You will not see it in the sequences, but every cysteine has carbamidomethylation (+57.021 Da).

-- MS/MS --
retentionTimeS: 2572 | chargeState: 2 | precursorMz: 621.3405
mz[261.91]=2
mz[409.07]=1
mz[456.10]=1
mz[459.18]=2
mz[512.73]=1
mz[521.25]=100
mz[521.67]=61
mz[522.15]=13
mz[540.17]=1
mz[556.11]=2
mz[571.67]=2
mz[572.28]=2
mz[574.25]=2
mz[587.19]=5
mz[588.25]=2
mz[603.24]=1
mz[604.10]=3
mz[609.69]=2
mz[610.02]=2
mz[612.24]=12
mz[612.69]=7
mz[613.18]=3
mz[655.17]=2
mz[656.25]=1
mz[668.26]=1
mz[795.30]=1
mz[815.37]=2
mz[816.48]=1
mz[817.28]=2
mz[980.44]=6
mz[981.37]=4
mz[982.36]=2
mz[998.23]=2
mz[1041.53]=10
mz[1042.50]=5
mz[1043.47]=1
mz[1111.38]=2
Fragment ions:
ion	m/z
y5+	574.25
y9+	1041.53
y9++	521.25
y5-H2O+	556.11
precursor-H2O++	612.24
y9+ iso1	1042.50
Top hit: VTPEQLDALQK - high
Modifications: none
Molecular formula: C54H92N14O19
Precursor error: +0.1 ppm
Explained intensity: 49%
Bond coverage: 2 of 10
Neutral mass: 1240.666 Da

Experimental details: This sample is of Rhizobium cf. leguminosarum origin. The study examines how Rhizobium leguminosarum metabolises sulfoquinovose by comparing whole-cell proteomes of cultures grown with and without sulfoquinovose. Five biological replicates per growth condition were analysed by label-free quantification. Conditions of this sample: material: whole cell lysate; treatment: sulfoquinovose. Enzymatic digestion was performed using trypsin. Instrument used: LTQ Orbitrap Elite. Fragmentation used: CID. Fragment masses are of low resolution, good to about 0.5 m/z.